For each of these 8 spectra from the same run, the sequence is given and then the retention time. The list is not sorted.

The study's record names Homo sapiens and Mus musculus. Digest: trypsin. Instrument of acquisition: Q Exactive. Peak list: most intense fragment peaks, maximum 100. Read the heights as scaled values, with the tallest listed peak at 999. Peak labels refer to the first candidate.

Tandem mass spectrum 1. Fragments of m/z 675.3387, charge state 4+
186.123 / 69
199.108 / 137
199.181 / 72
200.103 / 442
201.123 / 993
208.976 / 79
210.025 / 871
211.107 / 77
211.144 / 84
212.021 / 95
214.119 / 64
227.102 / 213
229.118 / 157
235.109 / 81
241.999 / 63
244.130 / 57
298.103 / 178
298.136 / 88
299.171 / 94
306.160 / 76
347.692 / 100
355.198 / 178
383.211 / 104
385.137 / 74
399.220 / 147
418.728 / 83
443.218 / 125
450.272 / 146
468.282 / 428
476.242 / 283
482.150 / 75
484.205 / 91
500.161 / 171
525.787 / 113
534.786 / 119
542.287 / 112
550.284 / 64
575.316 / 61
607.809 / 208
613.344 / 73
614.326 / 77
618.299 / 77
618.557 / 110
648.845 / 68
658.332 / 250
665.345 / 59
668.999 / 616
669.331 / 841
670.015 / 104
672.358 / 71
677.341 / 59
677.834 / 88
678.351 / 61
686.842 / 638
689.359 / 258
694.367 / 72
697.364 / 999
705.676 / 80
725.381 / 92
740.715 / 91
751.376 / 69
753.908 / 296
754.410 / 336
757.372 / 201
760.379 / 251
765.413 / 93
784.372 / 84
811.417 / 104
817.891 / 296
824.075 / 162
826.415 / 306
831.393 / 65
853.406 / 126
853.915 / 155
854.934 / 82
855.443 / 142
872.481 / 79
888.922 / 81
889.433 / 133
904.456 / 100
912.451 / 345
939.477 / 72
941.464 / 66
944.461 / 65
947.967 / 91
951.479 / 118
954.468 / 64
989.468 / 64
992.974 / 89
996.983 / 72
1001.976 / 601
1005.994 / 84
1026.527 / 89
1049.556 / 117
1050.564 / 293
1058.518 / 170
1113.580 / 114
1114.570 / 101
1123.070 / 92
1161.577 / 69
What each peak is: 306.160 (y2); 443.218 (y3); 542.287 (y4); 689.359 (y5); 826.415 (y6); 1026.527 (y8); 607.809 (y10^2); 658.332 (y11^2); 686.842 (y12^2); 760.379 (y13^2); 817.891 (y14^2); 853.406 (y15^2); 888.922 (y16^2); 1001.976 (y18^2); 1058.518 (y19^2); 824.075 (y22^3); 229.118 (b2); 677.834 (y12-18^2); 751.376 (y13-18^2); 992.974 (y18-18^2); 211.107 (b2-18); 1161.577 (b11-18); 996.983 (b19-17^2); 201.123 (a2); 355.198 (PEK internal); 468.282 (PEKL internal); 484.205 (PEAAD internal)
Candidate peptides:
1. EVPEKLPEAADFGTTSSLHFVHMR (confidence 0.99)
tR = 113.0 min

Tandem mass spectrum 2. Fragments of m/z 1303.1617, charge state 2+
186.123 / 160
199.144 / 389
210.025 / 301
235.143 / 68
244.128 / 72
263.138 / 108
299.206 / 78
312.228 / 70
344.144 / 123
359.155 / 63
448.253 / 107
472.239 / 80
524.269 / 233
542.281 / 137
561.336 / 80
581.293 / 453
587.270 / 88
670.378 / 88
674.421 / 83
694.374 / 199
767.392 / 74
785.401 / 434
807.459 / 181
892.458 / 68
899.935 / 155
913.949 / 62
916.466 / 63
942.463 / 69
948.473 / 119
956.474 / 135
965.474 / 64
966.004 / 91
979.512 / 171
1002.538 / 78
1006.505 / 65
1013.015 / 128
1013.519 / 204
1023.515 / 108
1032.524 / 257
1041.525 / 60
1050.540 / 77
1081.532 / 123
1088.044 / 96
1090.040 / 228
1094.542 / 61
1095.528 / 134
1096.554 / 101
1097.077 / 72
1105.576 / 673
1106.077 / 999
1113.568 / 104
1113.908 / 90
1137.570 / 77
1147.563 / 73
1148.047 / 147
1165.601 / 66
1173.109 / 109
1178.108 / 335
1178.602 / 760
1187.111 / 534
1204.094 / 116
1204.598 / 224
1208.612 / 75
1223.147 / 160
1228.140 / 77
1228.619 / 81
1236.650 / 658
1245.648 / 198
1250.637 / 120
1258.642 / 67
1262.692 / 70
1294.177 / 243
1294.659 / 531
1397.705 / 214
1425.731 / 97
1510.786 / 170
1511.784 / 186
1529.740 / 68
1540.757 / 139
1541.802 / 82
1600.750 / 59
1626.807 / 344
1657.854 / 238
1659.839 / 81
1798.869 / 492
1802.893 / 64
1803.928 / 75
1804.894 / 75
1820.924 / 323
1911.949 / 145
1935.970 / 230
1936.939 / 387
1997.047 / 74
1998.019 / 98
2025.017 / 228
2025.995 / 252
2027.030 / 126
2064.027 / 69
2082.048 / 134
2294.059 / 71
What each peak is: 524.269 (y4); 581.293 (y5); 694.374 (y6); 807.459 (y7); 979.512 (y9); 1094.542 (y10); 1250.637 (y11); 1397.705 (y12); 1510.786 (y13); 1657.854 (y14); 1820.924 (y15); 1935.970 (y16); 2064.027 (y17); 1032.524 (y17^2); 1090.040 (y18^2); 2294.059 (y19); 1147.563 (y19^2); 1204.094 (y20^2); 199.144 (b2); 312.228 (b3); 542.281 (b5); 670.378 (b6); 785.401 (b7); 948.473 (b8); 1095.528 (b9); 1208.612 (b10); 1511.784 (b12); 1626.807 (b13); 1798.869 (b15); 899.935 (b15^2); 1911.949 (b16); 956.474 (b16^2); 2025.017 (b17); 1013.015 (b17^2); 2082.048 (b18); 1041.525 (b18^2); 1105.576 (b19^2); 1187.111 (b20^2); 1236.650 (b21^2); 1802.893 (y15-18); 1023.515 (y17-18^2); 1081.532 (y18-17^2); 767.392 (b7-18); 1096.554 (b19-18^2); 1097.077 (b19-17^2); 1178.108 (b20-18^2); 1178.602 (b20-17^2); 1228.140 (b21-17^2); 1997.047 (a17); 1294.177 (precursor-18^2); 1294.659 (precursor-17^2); 186.123 (GK internal); 235.143 (YV-28 internal); 244.128 (DK internal); 263.138 (YV internal); 299.206 (LGK internal); 344.144 (LDD internal); 359.155 (DDK internal); 448.253 (GKYV internal); 472.239 (LDDK internal); 1013.519 (b17^2 13C); 1106.077 (b19^2 13C); 1204.598 (y20^2 13C)
Candidate peptides:
1. VVLDDKDYFLFRDGDILGKYVD (confidence 0.99)
tR = 133.7 min

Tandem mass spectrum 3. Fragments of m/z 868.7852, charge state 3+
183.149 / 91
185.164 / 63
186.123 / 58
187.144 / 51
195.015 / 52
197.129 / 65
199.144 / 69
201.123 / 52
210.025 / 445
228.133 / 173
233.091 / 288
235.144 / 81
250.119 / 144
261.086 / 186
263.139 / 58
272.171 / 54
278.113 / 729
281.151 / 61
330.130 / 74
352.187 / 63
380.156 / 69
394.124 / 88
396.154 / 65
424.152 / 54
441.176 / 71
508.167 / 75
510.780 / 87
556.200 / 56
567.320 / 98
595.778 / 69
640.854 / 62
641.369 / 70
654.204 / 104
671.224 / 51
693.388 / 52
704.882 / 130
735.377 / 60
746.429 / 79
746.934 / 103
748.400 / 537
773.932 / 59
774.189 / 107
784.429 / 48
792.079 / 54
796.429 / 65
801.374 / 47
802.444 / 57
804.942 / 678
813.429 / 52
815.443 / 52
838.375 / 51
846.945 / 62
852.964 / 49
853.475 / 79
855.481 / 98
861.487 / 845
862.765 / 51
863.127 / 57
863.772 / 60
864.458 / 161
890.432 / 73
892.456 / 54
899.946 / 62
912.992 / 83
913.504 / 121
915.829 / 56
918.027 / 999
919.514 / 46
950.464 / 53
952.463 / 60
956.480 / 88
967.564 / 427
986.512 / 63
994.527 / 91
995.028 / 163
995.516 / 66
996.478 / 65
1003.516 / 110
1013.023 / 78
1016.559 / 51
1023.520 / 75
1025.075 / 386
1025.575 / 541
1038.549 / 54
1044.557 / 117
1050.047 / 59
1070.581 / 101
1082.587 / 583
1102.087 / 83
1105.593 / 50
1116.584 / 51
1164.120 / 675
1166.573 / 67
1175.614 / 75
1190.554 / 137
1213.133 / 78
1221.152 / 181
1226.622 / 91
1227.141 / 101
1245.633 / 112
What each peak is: 272.171 (y2); 864.458 (y8); 510.780 (y9^2); 567.320 (y10^2); 640.854 (y11^2); 704.882 (y12^2); 748.400 (y13^2); 804.942 (y14^2); 861.487 (y15^2); 918.027 (y16^2); 967.564 (y17^2); 1025.075 (y18^2); 1082.587 (y19^2); 1164.120 (y20^2); 1221.152 (y21^2); 278.113 (b2); 441.176 (b3); 556.200 (b4); 671.224 (b5); 996.478 (b8); 1003.516 (y9-17); 796.429 (y14-17^2); 852.964 (y15-17^2); 1016.559 (y18-17^2); 261.086 (b2-17); 424.152 (b3-17); 654.204 (b5-17); 250.119 (a2); 201.123 (LS internal); 330.130 (DDV internal); 394.124 (YDD internal); 508.167 (NYDD internal); 1025.575 (y18^2 13C)
Candidate peptides:
1. YNYDDVLLLSQFIRPHGGMLPR (confidence 0.99)
tR = 135.4 min

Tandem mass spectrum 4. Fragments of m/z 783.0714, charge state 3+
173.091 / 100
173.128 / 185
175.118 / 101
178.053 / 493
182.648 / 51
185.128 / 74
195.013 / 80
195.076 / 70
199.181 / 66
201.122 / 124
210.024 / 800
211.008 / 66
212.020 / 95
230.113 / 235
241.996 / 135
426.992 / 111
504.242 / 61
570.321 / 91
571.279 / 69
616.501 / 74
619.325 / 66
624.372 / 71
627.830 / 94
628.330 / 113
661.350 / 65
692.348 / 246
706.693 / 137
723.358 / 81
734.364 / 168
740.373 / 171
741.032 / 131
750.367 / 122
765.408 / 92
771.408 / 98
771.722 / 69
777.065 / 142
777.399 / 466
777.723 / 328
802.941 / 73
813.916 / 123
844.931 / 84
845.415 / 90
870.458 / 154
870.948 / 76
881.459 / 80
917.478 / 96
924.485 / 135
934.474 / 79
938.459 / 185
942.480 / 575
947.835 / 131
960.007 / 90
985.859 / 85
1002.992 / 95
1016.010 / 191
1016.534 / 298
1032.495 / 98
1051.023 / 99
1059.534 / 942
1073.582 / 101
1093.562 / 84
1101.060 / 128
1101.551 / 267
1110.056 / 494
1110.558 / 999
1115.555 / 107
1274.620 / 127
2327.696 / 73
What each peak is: 175.118 (y1); 870.458 (y7); 570.321 (y9^2); 627.830 (y10^2); 692.348 (y11^2); 813.916 (y13^2); 942.480 (y16^2); 1016.010 (y17^2); 1059.534 (y18^2); 706.693 (y18^3); 1110.056 (y19^2); 740.373 (y19^3); 1093.562 (b10); 619.325 (y10-17^2); 1051.023 (y18-17^2); 1101.060 (y19-18^2); 1101.551 (y19-17^2); 504.242 (b5-17); 777.065 (precursor-18^3); 777.399 (precursor-17^3); 628.330 (y10^2 13C); 1110.558 (y19^2 13C)
Candidate peptides:
1. KTSFGSLKDEDRIFTNLYGR (confidence 0.99)
tR = 119.4 min

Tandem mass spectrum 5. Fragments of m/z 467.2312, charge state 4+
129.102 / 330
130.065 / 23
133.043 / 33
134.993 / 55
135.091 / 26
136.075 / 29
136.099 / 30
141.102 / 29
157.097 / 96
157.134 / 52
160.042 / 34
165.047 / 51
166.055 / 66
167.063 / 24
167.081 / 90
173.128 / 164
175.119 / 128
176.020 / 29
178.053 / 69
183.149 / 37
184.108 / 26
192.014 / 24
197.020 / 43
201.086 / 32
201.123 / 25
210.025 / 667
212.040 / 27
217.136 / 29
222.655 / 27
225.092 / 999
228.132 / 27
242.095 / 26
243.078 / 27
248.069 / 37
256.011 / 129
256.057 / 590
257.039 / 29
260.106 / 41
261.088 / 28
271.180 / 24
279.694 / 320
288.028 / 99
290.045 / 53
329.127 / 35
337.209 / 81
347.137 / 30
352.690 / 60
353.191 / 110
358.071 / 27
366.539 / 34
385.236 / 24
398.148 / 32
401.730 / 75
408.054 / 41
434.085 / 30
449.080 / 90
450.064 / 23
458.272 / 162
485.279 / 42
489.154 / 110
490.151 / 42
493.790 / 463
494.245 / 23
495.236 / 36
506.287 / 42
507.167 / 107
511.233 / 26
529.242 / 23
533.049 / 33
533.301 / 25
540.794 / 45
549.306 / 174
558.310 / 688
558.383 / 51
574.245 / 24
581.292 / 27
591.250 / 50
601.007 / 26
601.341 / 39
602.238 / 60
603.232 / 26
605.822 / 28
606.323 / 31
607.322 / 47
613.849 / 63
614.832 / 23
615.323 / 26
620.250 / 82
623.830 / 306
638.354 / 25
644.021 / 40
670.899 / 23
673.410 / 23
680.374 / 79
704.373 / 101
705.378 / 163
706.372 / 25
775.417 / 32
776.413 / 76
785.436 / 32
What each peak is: 175.119 (y1); 558.383 (y4); 279.694 (y4^2); 673.410 (y5); 337.209 (y5^2); 401.730 (y6^2); 458.272 (y7^2); 493.790 (y8^2); 558.310 (y9^2); 623.830 (y10^2); 680.374 (y11^2); 260.106 (b2); 347.137 (b3); 507.167 (b4); 620.250 (b5); 271.180 (y4-17^2); 485.279 (y8-17^2); 549.306 (y9-18^2); 614.832 (y10-18^2); 615.323 (y10-17^2); 242.095 (b2-18); 243.078 (b2-17); 329.127 (b3-18); 489.154 (b4-18); 602.238 (b5-18); 603.232 (b5-17); 133.043 (immonium C(cam))
Candidate peptides:
1. QMSC[+57.0215]LMEALEDKRVR (confidence 0.99)
tR = 98.8 min

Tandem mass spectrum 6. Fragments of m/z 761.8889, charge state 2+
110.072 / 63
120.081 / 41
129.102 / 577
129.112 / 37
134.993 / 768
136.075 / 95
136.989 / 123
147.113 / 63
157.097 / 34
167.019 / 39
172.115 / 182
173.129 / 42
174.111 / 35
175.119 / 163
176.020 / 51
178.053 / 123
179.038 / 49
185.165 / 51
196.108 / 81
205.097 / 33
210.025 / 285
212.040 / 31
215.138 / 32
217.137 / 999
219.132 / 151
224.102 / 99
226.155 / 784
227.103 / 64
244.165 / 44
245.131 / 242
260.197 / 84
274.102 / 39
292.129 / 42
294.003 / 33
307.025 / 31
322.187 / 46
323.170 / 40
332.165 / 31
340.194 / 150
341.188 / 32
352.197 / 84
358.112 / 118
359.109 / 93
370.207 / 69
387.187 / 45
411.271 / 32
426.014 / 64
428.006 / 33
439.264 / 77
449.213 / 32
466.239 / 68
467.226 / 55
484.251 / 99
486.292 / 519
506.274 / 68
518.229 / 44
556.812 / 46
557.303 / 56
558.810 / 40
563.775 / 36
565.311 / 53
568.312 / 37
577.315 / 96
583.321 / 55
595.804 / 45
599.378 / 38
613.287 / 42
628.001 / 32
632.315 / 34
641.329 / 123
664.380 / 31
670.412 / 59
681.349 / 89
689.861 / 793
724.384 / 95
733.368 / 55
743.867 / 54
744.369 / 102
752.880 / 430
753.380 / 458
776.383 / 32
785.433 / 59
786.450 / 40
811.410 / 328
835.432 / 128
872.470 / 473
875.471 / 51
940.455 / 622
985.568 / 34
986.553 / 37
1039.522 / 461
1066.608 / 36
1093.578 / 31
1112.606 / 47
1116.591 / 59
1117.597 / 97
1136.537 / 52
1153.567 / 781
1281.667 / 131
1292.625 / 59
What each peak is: 175.119 (y1); 506.274 (y4); 577.315 (y5); 724.384 (y6); 811.410 (y7); 940.455 (y8); 1039.522 (y9); 1153.567 (y10); 1281.667 (y11); 641.329 (y11^2); 689.861 (y12^2); 733.368 (y13^2); 370.207 (b4); 484.251 (b5); 583.321 (b6); 1136.537 (y10-17); 681.349 (y12-17^2); 224.102 (b3-18); 352.197 (b4-18); 466.239 (b5-18); 467.226 (b5-17); 565.311 (b6-18); 752.880 (precursor-18^2); 753.380 (precursor-17^2); 332.165 (SML internal); 439.264 (PKNV internal); 568.312 (PKNVE internal); 120.081 (immonium F); 129.112 (immonium R)
Candidate peptides:
1. GSPKNVESFASMLR (confidence 0.99)
tR = 99.6 min

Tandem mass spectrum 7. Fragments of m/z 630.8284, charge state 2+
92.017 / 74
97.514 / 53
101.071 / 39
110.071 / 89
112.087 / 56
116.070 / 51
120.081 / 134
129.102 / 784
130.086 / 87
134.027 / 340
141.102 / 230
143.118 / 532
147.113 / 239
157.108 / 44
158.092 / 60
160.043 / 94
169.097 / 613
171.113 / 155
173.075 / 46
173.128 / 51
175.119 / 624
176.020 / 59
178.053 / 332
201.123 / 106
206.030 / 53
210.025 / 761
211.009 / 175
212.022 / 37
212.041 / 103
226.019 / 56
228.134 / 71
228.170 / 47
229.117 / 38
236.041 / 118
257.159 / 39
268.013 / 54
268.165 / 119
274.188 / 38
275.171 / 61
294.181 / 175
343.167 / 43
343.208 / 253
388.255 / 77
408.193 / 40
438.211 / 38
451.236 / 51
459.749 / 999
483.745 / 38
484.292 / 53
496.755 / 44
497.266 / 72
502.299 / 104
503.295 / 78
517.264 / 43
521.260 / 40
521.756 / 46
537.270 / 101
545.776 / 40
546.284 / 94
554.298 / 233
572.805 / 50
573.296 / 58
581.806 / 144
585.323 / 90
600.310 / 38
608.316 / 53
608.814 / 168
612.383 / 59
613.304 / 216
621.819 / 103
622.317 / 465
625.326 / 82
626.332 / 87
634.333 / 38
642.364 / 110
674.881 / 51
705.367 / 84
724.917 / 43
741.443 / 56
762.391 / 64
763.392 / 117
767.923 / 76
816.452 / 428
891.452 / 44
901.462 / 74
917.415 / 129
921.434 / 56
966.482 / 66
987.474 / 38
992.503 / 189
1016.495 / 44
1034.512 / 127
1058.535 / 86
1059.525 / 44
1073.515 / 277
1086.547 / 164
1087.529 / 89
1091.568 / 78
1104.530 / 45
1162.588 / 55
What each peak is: 175.119 (y1); 274.188 (y2); 503.295 (y4); 459.749 (y7^2); 517.264 (y8^2); 545.776 (y9^2); 171.113 (b2); 228.134 (b3); 343.167 (b4); 987.474 (b9); 1086.547 (b10); 157.108 (y1-18); 158.092 (y1-17); 257.159 (y2-17); 642.364 (y5-17); 741.443 (y6-17); 901.462 (y7-17); 451.236 (y7-17^2); 1016.495 (y8-17); 1073.515 (y9-17); 537.270 (y9-17^2); 143.118 (a2); 621.819 (precursor-18^2); 622.317 (precursor-17^2); 101.071 (immonium Q); 112.087 (immonium R-17)
Candidate peptides:
1. GIGDC[+57.0215]VRQTVR (confidence 0.99)
tR = 59.8 min

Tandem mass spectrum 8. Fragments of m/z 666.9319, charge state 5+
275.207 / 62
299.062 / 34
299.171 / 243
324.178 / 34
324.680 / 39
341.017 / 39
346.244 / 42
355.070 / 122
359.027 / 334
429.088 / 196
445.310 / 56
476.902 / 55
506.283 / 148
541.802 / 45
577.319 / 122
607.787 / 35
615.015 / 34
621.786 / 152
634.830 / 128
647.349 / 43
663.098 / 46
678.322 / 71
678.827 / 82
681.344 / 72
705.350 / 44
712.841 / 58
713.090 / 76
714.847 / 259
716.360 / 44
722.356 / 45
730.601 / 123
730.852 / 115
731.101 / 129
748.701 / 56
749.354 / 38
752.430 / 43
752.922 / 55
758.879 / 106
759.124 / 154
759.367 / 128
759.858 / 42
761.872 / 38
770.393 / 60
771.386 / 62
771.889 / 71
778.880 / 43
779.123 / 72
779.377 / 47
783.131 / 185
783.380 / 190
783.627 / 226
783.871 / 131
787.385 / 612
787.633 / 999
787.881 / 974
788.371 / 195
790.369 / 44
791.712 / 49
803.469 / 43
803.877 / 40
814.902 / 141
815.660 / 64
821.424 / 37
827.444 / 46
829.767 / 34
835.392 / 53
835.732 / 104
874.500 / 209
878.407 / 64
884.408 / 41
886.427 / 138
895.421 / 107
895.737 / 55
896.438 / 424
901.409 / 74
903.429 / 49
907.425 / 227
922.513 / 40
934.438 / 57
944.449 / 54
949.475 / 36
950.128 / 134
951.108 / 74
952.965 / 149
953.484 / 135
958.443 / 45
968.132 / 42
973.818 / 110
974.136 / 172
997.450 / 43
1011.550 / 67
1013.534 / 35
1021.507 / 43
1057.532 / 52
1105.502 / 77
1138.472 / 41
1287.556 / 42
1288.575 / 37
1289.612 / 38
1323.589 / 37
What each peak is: 275.207 (y2); 346.244 (y3); 445.310 (y4); 803.469 (y7); 874.500 (y8); 1011.550 (y9); 506.283 (y9^2); 541.802 (y10^2); 577.319 (y11^2); 634.830 (y12^2); 714.847 (y13^2); 476.902 (y13^3); 771.386 (y14^2); 814.902 (y15^2); 896.438 (y16^2); 952.965 (y17^2); 1021.507 (y18^2); 681.344 (y18^3); 748.701 (y20^3); 791.712 (y21^3); 835.392 (y22^3); 878.407 (y23^3); 907.425 (y24^3); 950.128 (y25^3); 299.171 (b3); 1289.612 (b12); 770.393 (b14^2); 895.421 (b16^2); 944.449 (y17-17^2); 761.872 (b14-17^2); 886.427 (b16-18^2); 771.889 (y14^2 13C); 835.732 (y22^3 13C)
Candidate peptides:
1. AINLAKSEMEMAHLYSLC[+57.0215]DAAHAQTEVAKK (confidence 0.99)
tR = 117.2 min